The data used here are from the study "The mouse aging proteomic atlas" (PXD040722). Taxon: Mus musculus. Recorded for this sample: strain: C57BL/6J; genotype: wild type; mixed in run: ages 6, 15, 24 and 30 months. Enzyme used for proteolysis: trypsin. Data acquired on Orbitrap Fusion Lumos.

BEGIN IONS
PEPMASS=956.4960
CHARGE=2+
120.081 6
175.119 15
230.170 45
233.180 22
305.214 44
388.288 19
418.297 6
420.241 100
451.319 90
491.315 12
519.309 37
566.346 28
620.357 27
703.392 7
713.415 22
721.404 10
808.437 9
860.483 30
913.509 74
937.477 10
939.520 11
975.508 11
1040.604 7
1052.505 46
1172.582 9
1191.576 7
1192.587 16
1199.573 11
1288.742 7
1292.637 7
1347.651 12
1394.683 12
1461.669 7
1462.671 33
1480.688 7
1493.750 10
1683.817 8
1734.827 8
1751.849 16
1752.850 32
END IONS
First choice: (+304.21)-DVTTSEDFFDK(+304.21)
Confidence: 0.99
Modifications: a TMTpro tag on the N-terminus and a TMTpro tag on K11
Precursor neutral mass: 1910.977 Da
Order taken from the database: none
Matched peaks: 120.081 -> imm F | 305.214 -> cleaved tag | 420.241 -> b1 | 451.319 -> y1 | 491.315 -> a2 | 519.309 -> b2 | 566.346 -> y2 | 620.357 -> b3 | 703.392 -> b4-H2O | 713.415 -> y3 | 721.404 -> b4 | 808.437 -> b5 | 860.483 -> y4 | 937.477 -> b6 | 975.508 -> y5 | 1052.505 -> b7 | 1191.576 -> y7 | 1199.573 -> b8 | 1292.637 -> y8 | 1461.669 -> b10